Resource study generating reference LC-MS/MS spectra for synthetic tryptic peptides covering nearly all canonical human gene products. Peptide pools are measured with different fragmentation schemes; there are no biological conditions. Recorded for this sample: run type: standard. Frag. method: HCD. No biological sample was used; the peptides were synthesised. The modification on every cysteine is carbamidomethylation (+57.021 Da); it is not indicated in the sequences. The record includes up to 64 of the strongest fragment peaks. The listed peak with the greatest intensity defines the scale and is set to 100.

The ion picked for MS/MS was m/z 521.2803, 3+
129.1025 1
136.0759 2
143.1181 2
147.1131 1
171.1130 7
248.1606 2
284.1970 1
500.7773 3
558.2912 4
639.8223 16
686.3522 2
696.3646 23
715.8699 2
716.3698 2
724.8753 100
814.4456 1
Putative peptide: IGLYDSVKQFYTK
Confidence: very high
Alternatives: none found
Calculated monoisotopic mass: 1560.8188 Da
Error: +0.2 ppm
Measured neutral mass: 1560.819 Da
Residues the ladder does not order: Y4-D5, S6-V7, F10-Y11
Ion assignments: 129.1025 = y1-H2O; 136.0759 = imm Y; 143.1181 = a2; 147.1131 = y1; 171.1130 = b2; 248.1606 = y2; 284.1970 = b3; 500.7773 = y8²⁺; 558.2912 = y4; 639.8223 = y10²⁺; 686.3522 = y5; 696.3646 = y11²⁺; 715.8699 = y12-H2O²⁺; 716.3698 = y12-H2O²⁺+i; 724.8753 = y12²⁺; 814.4456 = y6